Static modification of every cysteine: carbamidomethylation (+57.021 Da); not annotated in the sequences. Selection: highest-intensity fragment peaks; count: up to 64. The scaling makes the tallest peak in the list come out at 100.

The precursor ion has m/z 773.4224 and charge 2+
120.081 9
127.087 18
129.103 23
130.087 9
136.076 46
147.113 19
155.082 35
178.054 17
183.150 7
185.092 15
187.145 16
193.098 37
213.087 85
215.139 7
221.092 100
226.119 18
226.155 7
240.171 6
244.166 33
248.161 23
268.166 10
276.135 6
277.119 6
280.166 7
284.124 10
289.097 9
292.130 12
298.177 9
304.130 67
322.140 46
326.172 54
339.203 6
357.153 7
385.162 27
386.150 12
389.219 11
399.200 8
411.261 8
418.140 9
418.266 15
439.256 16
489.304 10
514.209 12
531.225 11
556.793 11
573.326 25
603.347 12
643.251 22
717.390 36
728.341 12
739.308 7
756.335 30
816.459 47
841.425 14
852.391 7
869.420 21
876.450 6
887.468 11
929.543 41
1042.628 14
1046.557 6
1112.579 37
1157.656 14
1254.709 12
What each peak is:
m/z 147.113: y1 +K
m/z 248.161: y2 +T
m/z 418.266: y4 +GI
m/z 489.304: y5 +A
m/z 603.347: y6 +N
m/z 717.390: y7 +N
m/z 816.459: y8 +V
m/z 929.543: y9 +L
m/z 1042.628: y10 +I
m/z 1157.656: y11 +D
m/z 1254.709: y12 +P
m/z 221.092: b2 +YG
m/z 292.130: b3 +A
m/z 129.103: y1-H2O
m/z 130.087: y1-NH3
m/z 193.098: a2
m/z 226.119: GAP internal
m/z 284.124: APD internal
m/z 326.172: PDI internal
m/z 357.153: NNAG internal
m/z 399.200: VNNA internal
m/z 439.256: PDIL internal
m/z 136.076: Imm-Y
Peptide: YGAPDILVNNAGITK, probability 99%
Calculated mass: 1544.8199 Da; Error: +6.7 ppm; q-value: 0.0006; Observed mass: 1544.830 Da

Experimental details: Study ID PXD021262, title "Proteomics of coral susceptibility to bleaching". Coral tissue and skeleton crushed, sonicated in 6 M urea, reduced (TCEP), alkylated (IAA), trypsin digested, C18 desalted with PRTC standard; 90 min 5–35% acetonitrile gradient on 40 cm C18 column, Q Exactive HF, DDA. Sample details: organism: Montipora capitata; material: coral tissue and skeletal matrix. Digestion was done with trypsin. Ions fragmented via HCD.